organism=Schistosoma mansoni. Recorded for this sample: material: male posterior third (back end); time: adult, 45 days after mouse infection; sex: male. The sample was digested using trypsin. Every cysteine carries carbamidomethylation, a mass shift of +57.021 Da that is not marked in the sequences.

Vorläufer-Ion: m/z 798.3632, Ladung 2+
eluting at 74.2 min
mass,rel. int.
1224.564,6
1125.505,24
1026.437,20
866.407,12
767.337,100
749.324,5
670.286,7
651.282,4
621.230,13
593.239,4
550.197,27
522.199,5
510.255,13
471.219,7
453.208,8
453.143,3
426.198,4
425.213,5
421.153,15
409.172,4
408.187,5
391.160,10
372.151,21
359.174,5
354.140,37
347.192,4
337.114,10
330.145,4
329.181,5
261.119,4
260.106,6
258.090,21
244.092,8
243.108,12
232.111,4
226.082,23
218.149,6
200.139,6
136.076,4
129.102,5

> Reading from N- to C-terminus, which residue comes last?
K = lysine.

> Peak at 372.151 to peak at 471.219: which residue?
The residue mass of valine (V) is 99.068, which matches the gap of 99.068.

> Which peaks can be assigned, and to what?
129.102: y1-H2O; 136.076: immonium Y; 200.139: y2-H2O; 218.149: y2; 226.082: b2-H2O; 232.111: VC-CO internal; 243.108: NQ internal; 244.092: b2; 258.090: PC internal; 260.106: VC internal; 329.181: y3-H2O; 347.192: y3; 354.140: b3-H2O; 359.174: VVC internal; 372.151: b3; 421.153: PCY internal; 453.143: CYE internal; 453.208: b4-H2O; 471.219: b4; 510.255: y4; 550.197: PCYE internal; 621.230: PCYEA internal; 670.286: y5; 749.324: y6-H2O; 767.337: y6; 866.407: y7; 1026.437: y8; 1125.505: y9; 1224.564: y10

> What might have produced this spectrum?
ENQVVCVPCYEAK, 0.99

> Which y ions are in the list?
y2, y3, y4, y5, y6, y7, y8, y9 and y10.

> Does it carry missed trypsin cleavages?
It has none.

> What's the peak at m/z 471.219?
m/z 471.219 is identified as b4, representing the first 4 residues (ENQV), charge 1+.

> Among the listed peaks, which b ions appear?
b2, b3 and b4.